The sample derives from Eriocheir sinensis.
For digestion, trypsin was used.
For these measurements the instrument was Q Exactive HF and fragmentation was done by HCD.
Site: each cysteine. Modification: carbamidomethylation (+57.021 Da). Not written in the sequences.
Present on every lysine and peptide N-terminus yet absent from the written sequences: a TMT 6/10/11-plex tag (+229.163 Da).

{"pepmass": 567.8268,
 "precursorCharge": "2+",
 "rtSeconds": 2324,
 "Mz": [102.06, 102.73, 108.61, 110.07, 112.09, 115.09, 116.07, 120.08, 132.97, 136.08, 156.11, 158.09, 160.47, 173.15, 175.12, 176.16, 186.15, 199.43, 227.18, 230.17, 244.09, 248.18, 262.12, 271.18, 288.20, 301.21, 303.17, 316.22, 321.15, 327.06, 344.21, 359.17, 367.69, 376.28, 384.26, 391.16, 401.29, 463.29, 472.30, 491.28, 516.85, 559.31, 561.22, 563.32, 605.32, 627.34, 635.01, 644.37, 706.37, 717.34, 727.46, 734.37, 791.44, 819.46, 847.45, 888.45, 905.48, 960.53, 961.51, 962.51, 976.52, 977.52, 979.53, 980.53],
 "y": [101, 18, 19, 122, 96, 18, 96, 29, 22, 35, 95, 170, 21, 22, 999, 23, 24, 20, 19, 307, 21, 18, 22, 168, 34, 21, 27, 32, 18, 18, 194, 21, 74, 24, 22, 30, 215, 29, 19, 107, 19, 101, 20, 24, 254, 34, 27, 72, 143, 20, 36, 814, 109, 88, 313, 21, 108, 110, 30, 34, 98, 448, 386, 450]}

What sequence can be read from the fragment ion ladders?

Charge 2+ and m/z 567.8268 put the neutral mass of the precursor at 1133.639 Da.

The y ions, taken from the C-terminus, build up from water plus a proton (19.018):
y1 175.12: +156.10 = R
y2 288.20: +113.08 = L/I
y3 401.29: +113.09 = L/I
y5 644.37: +243.08 = a gap that could be D + Q, or E + N
y6 791.44: +147.07 = F
Step from the last y ion to MH+: 343.21 = N with the terminal +229.16

In the b series, reading runs from the N-terminus and begins at a proton (1.007):
b1 344.21: +343.20 = N with the terminal +229.16
b2 491.28: +147.07 = F
b3 605.32: +114.04 = N
b4 734.37: +129.05 = E
b5 847.45: +113.08 = L/I
b6 960.53: +113.08 = L/I
Remainder from the last b ion to MH+ minus water: 156.11 = R

Matched to NFNEILR, 1133.640 Da calc. The mass differences alone cannot distinguish L from I.

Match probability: 98%
Assigned peaks: 175.12 -> y1, 734.37 -> b4, 847.45 -> b5, 230.17 -> cleaved tag, 605.32 -> b3, 401.29 -> y3, 344.21 -> b1, 158.09 -> y1-NH3, 271.18 -> y2-NH3, 706.37 -> a4, 960.53 -> b6, 791.44 -> y6, 491.28 -> b2, 102.06 -> immonium E, 559.31 -> prec-NH3^2+, 112.09 -> immonium R-NH3, 819.46 -> a5, 644.37 -> y5, 288.20 -> y2, 627.34 -> y5-NH3, 316.22 -> a1, 391.16 -> int. FNE, 463.29 -> a2, 120.08 -> immonium F, 262.12 -> int. FN, 384.26 -> y3-NH3, 244.09 -> int. NE, 717.34 -> b4-NH3, 227.18 -> int. IL